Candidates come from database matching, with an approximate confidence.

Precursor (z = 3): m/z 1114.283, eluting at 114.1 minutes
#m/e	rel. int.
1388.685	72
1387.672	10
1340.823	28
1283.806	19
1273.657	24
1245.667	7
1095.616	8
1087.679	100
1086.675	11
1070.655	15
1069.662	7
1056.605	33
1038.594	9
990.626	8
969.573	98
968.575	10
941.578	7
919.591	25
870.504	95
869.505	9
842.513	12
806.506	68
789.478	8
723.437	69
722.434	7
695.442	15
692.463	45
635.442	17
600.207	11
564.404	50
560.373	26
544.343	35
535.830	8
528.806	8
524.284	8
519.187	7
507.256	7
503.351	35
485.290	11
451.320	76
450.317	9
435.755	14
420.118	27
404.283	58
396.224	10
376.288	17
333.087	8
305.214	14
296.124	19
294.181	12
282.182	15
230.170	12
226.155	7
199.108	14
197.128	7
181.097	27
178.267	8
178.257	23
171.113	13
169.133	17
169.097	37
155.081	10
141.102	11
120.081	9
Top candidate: [TMTpro]-VVGYFVSGC[Carbamidomethyl]DPTIMGIGPVPAINGALK[TMTpro]
Chance of being right: 99%
Competing matches: none close
Chemical formula: C140[13C]14H248N32[15N]4O41S2 | Calculated mass: 3339.8220 Da | Explained intensity: 88% | Backbone bonds with an ion: 19 of 26 | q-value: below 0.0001 | Protein match: 3-ketoacyl-CoA thiolase, mitochondrial (Acaa2, Q8BWT1) | Residues: 279-305 | Protein's organism: Mus musculus | Residues the ladder does not order: G8-C9, P11-I16, P18-V19
Fragment ions: 120.081 [imm. F], 141.102 [internal PA-CO], 155.081 [internal GP], 169.097 [internal PA], 169.133 [internal PV-CO], 171.113 [internal GI], 181.097 [internal PT-H2O], 197.128 [internal PV], 199.108 [internal PT], 282.182 [internal PAI], 294.181 [internal PVP], 305.214 [intact tag], 333.087 [internal GC[Carbamidomethyl]D], 376.288 [a(1)], 396.224 [internal PAIN], 404.283 [b(1)], 420.118 [internal SGC[Carbamidomethyl]D], 451.320 [y(1)], 503.351 [b(2)], 524.284 [internal PAINGA], 535.830 [y(8)-NH3²⁺], 544.343 [y(8)²⁺], 560.373 [b(3)], 564.404 [y(2)], 635.442 [y(3)], 692.463 [y(4)], 695.442 [a(4)], 723.437 [b(4)], 789.478 [y(5)-NH3], 806.506 [y(5)], 842.513 [a(5)], 870.504 [b(5)], 919.591 [y(6)], 941.578 [a(6)], 968.575 [y(17)-NH3²⁺], 969.573 [b(6)], 990.626 [y(7)], 1038.594 [b(7)-H2O], 1056.605 [b(7)], 1070.655 [y(8)-NH3], 1087.679 [y(8)], 1095.616 [b(8)-H2O], 1245.667 [a(9)], 1273.657 [b(9)], 1283.806 [y(10)], 1340.823 [y(11)], 1388.685 [b(10)]

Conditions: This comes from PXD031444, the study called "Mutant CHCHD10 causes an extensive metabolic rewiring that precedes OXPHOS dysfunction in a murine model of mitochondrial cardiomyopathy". The sample derives from Mus musculus. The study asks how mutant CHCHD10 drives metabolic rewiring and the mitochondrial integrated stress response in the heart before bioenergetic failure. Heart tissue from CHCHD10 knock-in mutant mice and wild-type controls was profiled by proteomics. Experimental condition: material: heart. Digestion enzyme: trypsin. Instrument and fragmentation method: Orbitrap Fusion Lumos, HCD.